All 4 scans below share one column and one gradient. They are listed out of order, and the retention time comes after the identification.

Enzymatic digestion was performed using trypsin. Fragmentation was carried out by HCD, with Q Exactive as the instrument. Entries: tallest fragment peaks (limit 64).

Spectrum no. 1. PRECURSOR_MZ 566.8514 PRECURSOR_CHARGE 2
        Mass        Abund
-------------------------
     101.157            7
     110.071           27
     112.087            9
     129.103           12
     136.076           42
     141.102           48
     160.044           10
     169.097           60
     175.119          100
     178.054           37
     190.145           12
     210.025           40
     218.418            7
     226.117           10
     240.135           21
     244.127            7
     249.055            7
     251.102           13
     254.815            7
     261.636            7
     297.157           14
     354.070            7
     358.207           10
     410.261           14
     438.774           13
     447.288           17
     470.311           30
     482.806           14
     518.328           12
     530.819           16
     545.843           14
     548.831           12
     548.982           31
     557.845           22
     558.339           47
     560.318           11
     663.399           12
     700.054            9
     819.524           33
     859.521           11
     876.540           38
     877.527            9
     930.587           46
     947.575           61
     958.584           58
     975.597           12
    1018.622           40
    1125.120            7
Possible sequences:
* PAAGPLRPVVR (prob. 99%)
Assignments: 175.119 -> y1 +R, 470.311 -> y4 +PVV, 447.288 -> y8++, 482.806 -> y9++ +A, 518.328 -> y10++ +A, 169.097 -> b2 +PA, 240.135 -> b3 +A, 297.157 -> b4 +G, 663.399 -> b7 +PLR, 859.521 -> b9 +PV, 958.584 -> b10 +V, 819.524 -> y7-NH3, 410.261 -> y7-NH3++, 876.540 -> y8-NH3, 438.774 -> y8-NH3++, 947.575 -> y9-NH3, 1018.622 -> y10-NH3, 141.102 -> a2, 930.587 -> a10, 557.845 -> precursor-H2O++, 558.339 -> precursor-NH3++, 226.117 -> internal AGP, 112.087 -> R-NH3 immonium
Eluted at 32.4 min

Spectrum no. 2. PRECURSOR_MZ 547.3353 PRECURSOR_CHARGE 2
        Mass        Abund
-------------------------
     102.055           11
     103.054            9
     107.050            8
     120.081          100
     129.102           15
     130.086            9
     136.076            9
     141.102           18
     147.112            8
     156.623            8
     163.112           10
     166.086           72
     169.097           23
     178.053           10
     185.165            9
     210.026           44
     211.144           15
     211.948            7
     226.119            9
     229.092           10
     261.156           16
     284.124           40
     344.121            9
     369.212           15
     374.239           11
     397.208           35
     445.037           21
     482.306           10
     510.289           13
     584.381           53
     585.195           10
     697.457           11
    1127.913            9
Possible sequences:
* PADLIPILNK (prob. 99%)
Assignments: 147.112 -> y1 +K, 261.156 -> y2 +N, 374.239 -> y3 +L, 584.381 -> y5 +PI, 697.457 -> y6 +I, 169.097 -> b2 +PA, 284.124 -> b3 +D, 397.208 -> b4 +L, 510.289 -> b5 +I, 129.102 -> y1-H2O, 130.086 -> y1-NH3, 141.102 -> a2, 369.212 -> a4
Eluted at 52.4 min

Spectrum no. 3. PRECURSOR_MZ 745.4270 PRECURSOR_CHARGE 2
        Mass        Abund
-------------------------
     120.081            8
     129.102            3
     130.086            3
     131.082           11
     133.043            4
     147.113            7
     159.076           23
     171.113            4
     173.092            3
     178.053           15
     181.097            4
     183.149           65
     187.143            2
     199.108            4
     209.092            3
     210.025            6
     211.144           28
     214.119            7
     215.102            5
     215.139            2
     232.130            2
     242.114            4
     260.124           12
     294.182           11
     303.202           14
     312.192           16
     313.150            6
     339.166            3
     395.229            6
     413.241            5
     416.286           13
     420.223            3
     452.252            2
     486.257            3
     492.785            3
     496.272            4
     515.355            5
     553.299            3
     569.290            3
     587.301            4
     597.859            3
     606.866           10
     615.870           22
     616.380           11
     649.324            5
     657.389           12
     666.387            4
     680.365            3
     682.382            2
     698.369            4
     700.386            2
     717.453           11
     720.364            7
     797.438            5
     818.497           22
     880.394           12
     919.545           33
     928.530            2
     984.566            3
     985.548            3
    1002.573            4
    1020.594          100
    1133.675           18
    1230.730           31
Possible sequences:
* SATPITTTTTVIGVK (prob. 99%)
Assignments: 147.113 -> y1 +K, 303.202 -> y3 +GV, 416.286 -> y4 +I, 515.355 -> y5 +V, 717.453 -> y7 +TT, 818.497 -> y8 +T, 919.545 -> y9 +T, 1020.594 -> y10 +T, 1133.675 -> y11 +I, 1230.730 -> y12 +P, 615.870 -> y12++, 666.387 -> y13++ +T, 159.076 -> b2 +SA, 260.124 -> b3 +T, 129.102 -> y1-H2O, 130.086 -> y1-NH3, 1002.573 -> y10-H2O, 606.866 -> y12-H2O++, 657.389 -> y13-H2O++, 242.114 -> b3-H2O, 339.166 -> b4-H2O, 452.252 -> b5-H2O, 553.299 -> b6-H2O, 131.082 -> a2, 232.130 -> a3, 171.113 -> internal IG, 173.092 -> internal AT, 181.097 -> internal TP-H2O, 183.149 -> internal PI-CO, 187.143 -> internal IT-CO, 199.108 -> internal TP, 211.144 -> internal PI, 215.139 -> internal IT, 294.182 -> internal TPI-H2O, 312.192 -> internal TPI, 413.241 -> internal TPIT
Eluted at 44.0 min

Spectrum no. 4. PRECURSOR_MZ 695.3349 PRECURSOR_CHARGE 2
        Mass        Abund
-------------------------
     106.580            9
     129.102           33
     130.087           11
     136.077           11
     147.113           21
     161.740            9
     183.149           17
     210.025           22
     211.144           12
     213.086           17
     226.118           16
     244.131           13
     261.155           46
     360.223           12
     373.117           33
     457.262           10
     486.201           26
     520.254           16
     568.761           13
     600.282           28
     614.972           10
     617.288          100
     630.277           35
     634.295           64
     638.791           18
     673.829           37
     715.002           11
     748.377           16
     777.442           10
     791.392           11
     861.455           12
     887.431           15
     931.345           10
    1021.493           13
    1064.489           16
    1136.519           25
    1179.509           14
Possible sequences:
* IPDC(cam)LR(cit)NC(cam)VNK (prob. 90%)
Assignments: 147.113 -> y1 +K, 261.155 -> y2 +N, 360.223 -> y3 +V, 520.254 -> y4 +C(cam), 634.295 -> y5 +N, 1064.489 -> y8 +C(cam)LR(cit), 638.791 -> y10++ +PD, 211.144 -> b2 +IP, 486.201 -> b4 +DC(cam), 129.102 -> y1-H2O, 130.087 -> y1-NH3, 244.131 -> y2-NH3, 887.431 -> y7-NH3, 630.277 -> y10-NH3++, 183.149 -> a2, 213.086 -> internal PD, 373.117 -> internal PDC(cam)
Eluted at 37.2 min